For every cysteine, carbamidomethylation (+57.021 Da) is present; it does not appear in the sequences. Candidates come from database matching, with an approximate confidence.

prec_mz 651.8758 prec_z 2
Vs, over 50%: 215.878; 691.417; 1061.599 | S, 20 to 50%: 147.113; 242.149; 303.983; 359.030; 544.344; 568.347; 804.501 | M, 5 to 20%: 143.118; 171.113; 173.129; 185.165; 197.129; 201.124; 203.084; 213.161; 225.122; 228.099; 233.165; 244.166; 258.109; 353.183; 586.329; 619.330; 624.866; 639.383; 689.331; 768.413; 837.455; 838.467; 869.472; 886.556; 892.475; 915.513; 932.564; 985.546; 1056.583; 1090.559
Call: LQEQIFGLQVK
P(correct): 0.99
Next best: n/a
Theoretical neutral mass: 1301.7343 Da
Precursor mass error: +2.1 ppm
Backbone bonds with an ion: 6 of 10
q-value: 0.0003
Protein match: Jade family PHD finger 3 (JADE3, G3X6H5)
Location: 528-538
Protein's organism: Bos taurus
Observed mass: 1301.737 Da
Assigned peaks: [(147.113, "y1"), (225.122, "b2-NH3"), (242.149, "b2"), (353.183, "b3-H2O"), (544.344, "y5"), (586.329, "y10-H2O++"), (691.417, "y6"), (804.501, "y7"), (932.564, "y8"), (1061.599, "y9")]

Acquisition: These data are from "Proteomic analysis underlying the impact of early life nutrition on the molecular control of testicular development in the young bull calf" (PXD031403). Taxonomy: Bos taurus. Conditions of this sample: material: testes parenchyma. Digestion enzyme: trypsin. MS2 spectra: HCD, acquired on Q Exactive.